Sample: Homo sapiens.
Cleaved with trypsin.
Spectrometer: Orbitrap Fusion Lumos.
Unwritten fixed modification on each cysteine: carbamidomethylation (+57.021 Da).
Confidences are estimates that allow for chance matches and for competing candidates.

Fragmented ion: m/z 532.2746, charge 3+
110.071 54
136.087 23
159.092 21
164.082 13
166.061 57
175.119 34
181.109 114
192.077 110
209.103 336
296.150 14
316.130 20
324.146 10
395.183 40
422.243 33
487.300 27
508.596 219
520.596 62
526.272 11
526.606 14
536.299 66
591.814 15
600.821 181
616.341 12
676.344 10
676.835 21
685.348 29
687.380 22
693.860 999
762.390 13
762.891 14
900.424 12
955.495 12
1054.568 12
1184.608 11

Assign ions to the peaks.
693.86	y11^2
209.10	b2
508.60	y12^3
600.82	y10^2
181.11	a2
536.30	y9^2
110.07	H immonium
395.18	b3
175.12	y1
422.24	y7^2
685.35	y11-17^2
487.30	y4
687.38	y6
159.09	W immonium
316.13	internal WE
591.81	y10-18^2
296.15	internal HW-28
762.89	y12^2 isotope
526.61	precursor-18^3 isotope
762.39	y12^2
1054.57	y9-17
616.34	y5
955.50	y8-17
526.27	precursor-18^3
324.15	internal HW

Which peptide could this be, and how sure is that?
AHWEVERAELQAR
Confidence in the match: 0.99